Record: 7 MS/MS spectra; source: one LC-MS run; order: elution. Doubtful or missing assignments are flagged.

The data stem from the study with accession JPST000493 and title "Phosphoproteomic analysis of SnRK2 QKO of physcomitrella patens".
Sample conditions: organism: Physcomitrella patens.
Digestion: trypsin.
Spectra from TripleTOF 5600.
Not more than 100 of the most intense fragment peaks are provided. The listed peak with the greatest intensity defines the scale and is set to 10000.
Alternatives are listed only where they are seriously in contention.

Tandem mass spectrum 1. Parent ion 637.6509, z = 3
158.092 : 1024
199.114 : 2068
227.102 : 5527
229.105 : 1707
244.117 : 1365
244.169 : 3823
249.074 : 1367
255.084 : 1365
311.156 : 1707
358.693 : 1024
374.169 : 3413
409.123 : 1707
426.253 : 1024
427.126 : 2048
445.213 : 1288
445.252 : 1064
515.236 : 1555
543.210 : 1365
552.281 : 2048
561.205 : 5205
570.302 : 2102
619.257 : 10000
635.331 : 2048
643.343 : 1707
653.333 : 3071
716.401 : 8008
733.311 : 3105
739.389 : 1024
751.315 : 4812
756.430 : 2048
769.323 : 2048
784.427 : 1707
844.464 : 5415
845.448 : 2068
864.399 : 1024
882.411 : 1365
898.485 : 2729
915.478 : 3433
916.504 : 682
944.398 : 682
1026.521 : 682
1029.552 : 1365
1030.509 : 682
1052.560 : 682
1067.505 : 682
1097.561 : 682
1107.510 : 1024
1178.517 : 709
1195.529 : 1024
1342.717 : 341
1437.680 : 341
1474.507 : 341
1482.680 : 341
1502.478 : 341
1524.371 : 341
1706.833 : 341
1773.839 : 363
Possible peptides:
1. RSLS(ph)GSTLNAGAPEFVPK 0.50
2. RS(ph)LSGSTLNAGAPEFVPK 0.35
3. RSLSGS(ph)TLNAGAPEFVPK 0.10
These differ only in where the modification sits.
Fragment annotation under the best match: y6 at 716.401; y8 at 844.464; b7-18 at 751.315; y2 at 244.169; y9 at 915.478; b9-98 at 898.485; b6-98 at 570.302; b7 at 769.323; b8-98 at 784.427; b8 at 882.411; y10 at 1029.552; int. APEF at 445.213; b4-98 at 426.253; b8-18 at 864.399; b12 at 1195.529; b12-17 at 1178.517; b11-98 at 1026.521; b10 at 1067.505; b12-98 at 1097.561

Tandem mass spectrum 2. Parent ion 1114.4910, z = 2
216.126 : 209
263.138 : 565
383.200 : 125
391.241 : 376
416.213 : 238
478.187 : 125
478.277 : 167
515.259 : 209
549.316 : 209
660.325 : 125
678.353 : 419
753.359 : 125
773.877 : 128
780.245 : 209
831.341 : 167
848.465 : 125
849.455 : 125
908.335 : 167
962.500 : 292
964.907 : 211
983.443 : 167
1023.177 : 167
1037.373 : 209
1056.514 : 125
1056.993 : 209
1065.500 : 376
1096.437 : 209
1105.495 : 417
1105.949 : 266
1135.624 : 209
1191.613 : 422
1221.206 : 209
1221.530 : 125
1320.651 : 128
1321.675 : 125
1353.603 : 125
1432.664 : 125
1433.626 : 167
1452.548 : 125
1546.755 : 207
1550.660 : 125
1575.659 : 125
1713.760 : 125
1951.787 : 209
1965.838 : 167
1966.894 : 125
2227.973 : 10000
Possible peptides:
1. EAVTNS(ph)PEEGTANAVEASKPF 0.98
Mass error: -0.3 ppm
Matched intensity: 30%
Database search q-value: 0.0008
Fragment annotation: y2 at 263.138; y12 at 1191.613; y6 at 678.353; precursor-18^2 at 1105.495; y3 at 391.241; precursor-98^2 at 1065.500; y9 at 962.500; y18^2 at 964.907; b5 at 515.259; y5 at 549.316; b9 at 1037.373; y15 at 1546.755; b19 at 1965.838; y4 at 478.277; b8 at 908.335; b19^2 at 983.443; y15^2 at 773.877; y13 at 1320.651; b15 at 1550.660; b4-18 at 383.200; y6-18 at 660.325; y8 at 848.465; b14-98 at 1353.603; y14-17 at 1432.664; y16 at 1713.760

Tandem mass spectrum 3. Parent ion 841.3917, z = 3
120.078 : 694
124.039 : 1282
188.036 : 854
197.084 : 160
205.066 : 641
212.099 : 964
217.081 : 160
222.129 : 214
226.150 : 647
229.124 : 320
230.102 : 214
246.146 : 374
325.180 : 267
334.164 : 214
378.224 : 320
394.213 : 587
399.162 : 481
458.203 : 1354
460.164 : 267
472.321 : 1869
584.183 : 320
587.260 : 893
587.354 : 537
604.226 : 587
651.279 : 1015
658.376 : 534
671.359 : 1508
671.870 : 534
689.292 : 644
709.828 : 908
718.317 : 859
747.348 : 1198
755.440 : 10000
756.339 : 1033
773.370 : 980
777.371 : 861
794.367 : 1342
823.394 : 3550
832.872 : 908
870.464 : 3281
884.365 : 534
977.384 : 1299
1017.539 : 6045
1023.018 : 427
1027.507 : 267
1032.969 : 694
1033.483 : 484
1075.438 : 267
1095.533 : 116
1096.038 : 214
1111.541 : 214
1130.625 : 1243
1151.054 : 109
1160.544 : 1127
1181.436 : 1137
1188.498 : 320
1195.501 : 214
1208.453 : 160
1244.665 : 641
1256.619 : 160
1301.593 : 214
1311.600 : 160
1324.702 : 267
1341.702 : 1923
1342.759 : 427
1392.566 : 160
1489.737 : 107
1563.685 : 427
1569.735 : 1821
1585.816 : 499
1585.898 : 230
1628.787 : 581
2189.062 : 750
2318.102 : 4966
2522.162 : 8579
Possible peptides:
1. GM(ox)PGVC(gsh)APFPNIFDPADLLAR 0.85
2. anything else 0.15
Mass error: +3.7 ppm
Matched intensity: 49%
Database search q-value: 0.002
Fragment annotation: y7 at 755.440; y9 at 1017.539; y19 at 2318.102; y8 at 870.464; y12 at 1341.702; y4 at 472.321; y12^2 at 671.359; b5 at 458.203; y10 at 1130.625; b9 at 1181.436; y19^3 at 773.370; imm(F) at 120.078; y16^2 at 1032.969; b2 at 205.066; y11 at 1244.665; y5 at 587.354; y6 at 658.376; y14 at 1585.816; y7^2 at 378.224; y12-17 at 1324.702; b11 at 1392.566; y19-17^2 at 1151.054

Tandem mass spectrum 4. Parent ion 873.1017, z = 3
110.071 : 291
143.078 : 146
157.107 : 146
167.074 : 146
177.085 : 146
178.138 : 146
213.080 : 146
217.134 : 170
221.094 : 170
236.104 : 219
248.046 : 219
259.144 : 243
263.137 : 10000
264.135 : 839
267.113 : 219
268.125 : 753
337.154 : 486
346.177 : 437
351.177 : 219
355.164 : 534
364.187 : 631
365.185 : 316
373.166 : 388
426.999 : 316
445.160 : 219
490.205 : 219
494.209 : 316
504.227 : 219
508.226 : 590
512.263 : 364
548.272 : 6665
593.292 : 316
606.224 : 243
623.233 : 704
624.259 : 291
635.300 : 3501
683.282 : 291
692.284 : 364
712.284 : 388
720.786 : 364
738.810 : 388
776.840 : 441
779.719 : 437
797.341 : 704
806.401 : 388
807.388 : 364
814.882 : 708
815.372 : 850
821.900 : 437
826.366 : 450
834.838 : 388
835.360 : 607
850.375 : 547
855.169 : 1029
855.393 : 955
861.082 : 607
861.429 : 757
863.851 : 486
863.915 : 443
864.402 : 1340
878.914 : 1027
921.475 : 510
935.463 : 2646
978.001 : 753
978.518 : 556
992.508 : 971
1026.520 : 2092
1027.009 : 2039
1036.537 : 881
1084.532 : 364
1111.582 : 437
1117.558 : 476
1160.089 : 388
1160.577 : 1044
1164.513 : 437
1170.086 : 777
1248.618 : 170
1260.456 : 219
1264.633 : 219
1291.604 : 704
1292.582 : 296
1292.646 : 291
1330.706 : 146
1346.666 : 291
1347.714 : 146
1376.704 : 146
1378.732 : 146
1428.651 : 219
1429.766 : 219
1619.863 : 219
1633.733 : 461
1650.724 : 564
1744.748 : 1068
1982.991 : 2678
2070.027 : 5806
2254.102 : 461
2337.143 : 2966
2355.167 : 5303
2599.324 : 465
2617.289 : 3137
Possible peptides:
1. DPSGHEINALEQHITNLLSPSTPF 0.99
Mass error: +0.5 ppm
Matched intensity: 61%
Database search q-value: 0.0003
Fragment annotation: y2 at 263.137; y5 at 548.272; b19 at 2070.027; b22 at 2355.167; y6 at 635.300; precursor at 2617.289; b22-18 at 2337.143; b18 at 1982.991; b17^2 at 935.463; b19-18^2 at 1026.520; b19-17^2 at 1027.009; b16^2 at 878.914; b6 at 623.233; b12 at 1291.604; y3 at 364.187; b8 at 850.375; b21 at 2254.102; y3-18 at 346.177; b15^2 at 821.900; b5 at 494.209; imm(H) at 110.071; b13 at 1428.651

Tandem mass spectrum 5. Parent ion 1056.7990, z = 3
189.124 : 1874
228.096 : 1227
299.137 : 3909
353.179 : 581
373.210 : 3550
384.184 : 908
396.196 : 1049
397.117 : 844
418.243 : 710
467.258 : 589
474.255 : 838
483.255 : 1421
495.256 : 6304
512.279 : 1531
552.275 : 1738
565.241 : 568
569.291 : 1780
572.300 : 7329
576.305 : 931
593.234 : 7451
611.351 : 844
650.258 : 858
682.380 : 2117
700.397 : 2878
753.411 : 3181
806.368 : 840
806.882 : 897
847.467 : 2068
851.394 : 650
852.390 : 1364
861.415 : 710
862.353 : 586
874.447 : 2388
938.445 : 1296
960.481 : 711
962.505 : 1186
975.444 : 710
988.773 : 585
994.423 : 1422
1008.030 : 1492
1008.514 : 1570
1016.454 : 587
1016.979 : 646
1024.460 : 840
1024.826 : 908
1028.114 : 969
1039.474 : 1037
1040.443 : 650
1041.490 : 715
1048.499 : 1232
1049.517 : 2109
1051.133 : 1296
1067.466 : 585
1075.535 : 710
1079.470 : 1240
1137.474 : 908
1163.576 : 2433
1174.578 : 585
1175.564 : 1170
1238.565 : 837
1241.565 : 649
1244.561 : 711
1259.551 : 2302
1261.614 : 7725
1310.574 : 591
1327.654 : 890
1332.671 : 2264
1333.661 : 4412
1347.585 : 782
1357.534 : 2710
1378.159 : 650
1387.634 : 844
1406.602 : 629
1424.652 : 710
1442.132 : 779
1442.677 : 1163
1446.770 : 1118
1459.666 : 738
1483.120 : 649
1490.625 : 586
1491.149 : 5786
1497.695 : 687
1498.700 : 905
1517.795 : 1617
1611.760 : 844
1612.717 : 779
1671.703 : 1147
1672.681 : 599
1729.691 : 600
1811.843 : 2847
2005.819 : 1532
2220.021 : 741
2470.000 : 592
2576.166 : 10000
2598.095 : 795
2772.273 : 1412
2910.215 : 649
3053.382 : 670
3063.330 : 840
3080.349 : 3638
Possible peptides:
1. TGS(ph)APVGPDSSTGYSLNGNYNSDFKPSAGAVA 0.65
2. T(ph)GSAPVGPDSSTGYSLNGNYNSDFKPSAGAVA 0.35
These differ only in where the modification sits.
Fragment annotation under the best match: y26 at 2576.166; b6 at 593.234; y7 at 572.300; b6-98 at 495.256; b4-98 at 299.137; y8 at 700.397; y18 at 1811.843; b14 at 1357.534; y12 at 1163.576; b14-98 at 1259.551; y8-18 at 682.380; y11 at 1049.517; y9 at 847.467; y2 at 189.124; b7-98 at 552.275; b20 at 2005.819; int. PSAGAV at 483.255; y28 at 2772.273; precursor-17^3 at 1051.133; b3-98 at 228.096; y10 at 962.505; b17 at 1671.703; b12-98 at 1039.474; y15 isotope at 1498.700; b7 at 650.258; b4 at 397.117; y16 at 1611.760; y16^2 at 806.368; b26^2 at 1347.585; y22 at 2220.021; b16-98 at 1459.666; y15 at 1497.695; b10-98 at 851.394; b30^2 at 1490.625; a6 at 565.241

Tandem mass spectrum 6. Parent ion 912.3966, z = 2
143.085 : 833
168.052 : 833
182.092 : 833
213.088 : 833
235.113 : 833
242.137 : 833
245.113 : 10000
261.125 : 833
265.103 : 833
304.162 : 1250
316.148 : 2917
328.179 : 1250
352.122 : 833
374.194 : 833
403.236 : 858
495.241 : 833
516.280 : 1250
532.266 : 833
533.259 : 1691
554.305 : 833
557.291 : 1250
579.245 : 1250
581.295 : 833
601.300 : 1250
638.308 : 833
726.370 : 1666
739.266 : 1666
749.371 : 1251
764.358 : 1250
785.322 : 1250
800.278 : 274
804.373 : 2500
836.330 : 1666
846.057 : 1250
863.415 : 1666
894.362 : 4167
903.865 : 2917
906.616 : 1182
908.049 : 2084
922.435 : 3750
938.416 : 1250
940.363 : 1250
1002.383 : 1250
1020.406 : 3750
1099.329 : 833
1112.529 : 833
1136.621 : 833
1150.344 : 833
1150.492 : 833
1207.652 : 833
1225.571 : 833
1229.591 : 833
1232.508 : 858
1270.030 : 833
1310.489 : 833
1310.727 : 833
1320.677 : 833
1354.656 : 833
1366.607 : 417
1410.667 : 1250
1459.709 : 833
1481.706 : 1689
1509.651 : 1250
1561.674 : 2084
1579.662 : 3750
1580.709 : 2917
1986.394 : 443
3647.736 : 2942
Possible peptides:
1. M(ox)LAYS(ph)TVGTPDYIAPE 0.40
2. M(ox)LAYST(ph)VGTPDYIAPE 0.20
3. anything else 0.40
These differ only in where the modification sits.
Fragment annotation under the best match: y2 at 245.113; b9-98 at 922.435; b9 at 1020.406; b14 at 1579.662; y3 at 316.148; precursor-17^2 at 903.865; y7 at 804.373; b14-18 at 1561.674; b14-98 at 1481.706; a3 at 304.162; b7-98 at 764.358; b9-18 at 1002.383; b13-98 at 1410.667; b2 at 261.125

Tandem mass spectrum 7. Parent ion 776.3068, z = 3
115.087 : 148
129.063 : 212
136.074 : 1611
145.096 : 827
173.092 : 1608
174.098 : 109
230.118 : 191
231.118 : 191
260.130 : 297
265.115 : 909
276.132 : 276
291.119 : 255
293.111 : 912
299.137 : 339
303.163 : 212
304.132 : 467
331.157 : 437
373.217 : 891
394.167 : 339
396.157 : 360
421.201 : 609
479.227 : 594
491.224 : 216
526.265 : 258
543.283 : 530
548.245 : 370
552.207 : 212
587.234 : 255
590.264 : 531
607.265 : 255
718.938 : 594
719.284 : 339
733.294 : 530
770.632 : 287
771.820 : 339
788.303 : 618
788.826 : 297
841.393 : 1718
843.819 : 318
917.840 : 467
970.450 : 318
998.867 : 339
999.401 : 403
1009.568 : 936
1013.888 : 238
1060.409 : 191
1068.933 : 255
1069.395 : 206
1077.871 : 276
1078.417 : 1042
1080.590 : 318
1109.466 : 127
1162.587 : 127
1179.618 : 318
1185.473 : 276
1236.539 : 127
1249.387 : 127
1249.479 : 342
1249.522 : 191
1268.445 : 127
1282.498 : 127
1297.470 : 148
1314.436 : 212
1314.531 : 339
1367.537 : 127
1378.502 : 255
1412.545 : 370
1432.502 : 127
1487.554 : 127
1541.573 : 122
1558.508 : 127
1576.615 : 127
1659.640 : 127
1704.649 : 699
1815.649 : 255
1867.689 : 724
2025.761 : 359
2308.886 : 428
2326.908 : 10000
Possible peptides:
1. TAGTYEYYC(gsh)EPHQGAGM(ox)K 0.90
Mass error: +0.4 ppm
Matched intensity: 54%
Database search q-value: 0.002
Fragment annotation: precursor at 2326.908; y8 at 841.393; imm(Y) at 136.074; b2 at 173.092; a2 at 145.096; y12 at 1704.649; y8^2 at 421.201; y5 at 479.227; y16^3 at 718.938; y6-17 at 590.264; y6-64 at 543.283; b4 at 331.157; y14^2 at 998.867; y9 at 970.450; y12-18^2 at 843.819; precursor-17^3 at 770.632; y10 at 1378.502; y13-18 at 1815.649; a4 at 303.163; y16-17^2 at 1069.395; b3 at 230.118; y11 at 1541.573